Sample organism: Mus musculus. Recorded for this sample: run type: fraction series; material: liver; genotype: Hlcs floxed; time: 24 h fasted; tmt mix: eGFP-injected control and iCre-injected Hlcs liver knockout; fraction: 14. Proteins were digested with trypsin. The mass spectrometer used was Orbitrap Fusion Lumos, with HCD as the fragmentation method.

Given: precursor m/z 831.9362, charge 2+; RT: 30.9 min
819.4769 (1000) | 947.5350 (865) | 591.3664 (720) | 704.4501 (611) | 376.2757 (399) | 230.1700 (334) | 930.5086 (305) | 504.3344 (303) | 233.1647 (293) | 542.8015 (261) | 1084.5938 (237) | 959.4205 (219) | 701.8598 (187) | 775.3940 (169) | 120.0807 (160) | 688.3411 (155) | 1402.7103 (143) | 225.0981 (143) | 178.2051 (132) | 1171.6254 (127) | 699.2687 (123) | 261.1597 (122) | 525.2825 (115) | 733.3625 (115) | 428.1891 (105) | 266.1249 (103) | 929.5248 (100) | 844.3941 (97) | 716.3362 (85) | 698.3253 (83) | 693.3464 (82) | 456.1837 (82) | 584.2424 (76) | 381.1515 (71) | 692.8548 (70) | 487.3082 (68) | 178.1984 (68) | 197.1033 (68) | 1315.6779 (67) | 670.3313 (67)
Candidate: IFSGSSHQDLSQK[TMT6plex], 50% / LFSGSSHQDLSQK[TMT6plex], 50%
Leucine and isoleucine cannot be told apart here.
Fragment assignments (first sequence):
| m/z | ion |
|---|---|
| 819.4769 | y5 |
| 947.5350 | y6 |
| 591.3664 | y3 |
| 704.4501 | y4 |
| 376.2757 | y1 |
| 230.1700 | tag ion |
| 930.5086 | y6-NH3 |
| 504.3344 | y2 |
| 233.1647 | a2 |
| 542.8015 | y7++ |
| 1084.5938 | y7 |
| 959.4205 | b9 |
| 701.8598 | y11++ |
| 775.3940 | y12++ |
| 120.0807 | imm. F |
| 688.3411 | a7 |
| 1402.7103 | y11 |
| 225.0981 | internal SH |
| 1171.6254 | y8 |
| 261.1597 | b2 |
| 266.1249 | internal HQ |
| 929.5248 | y6-H2O |
| 844.3941 | b8 |
| 716.3362 | b7 |
| 698.3253 | b7-H2O |
| 693.3464 | y11-NH3++ |
| 381.1515 | internal HQD |
| 692.8548 | y11-H2O++ |
| 487.3082 | y2-NH3 |
| 197.1033 | internal SH-CO |
| 1315.6779 | y10 |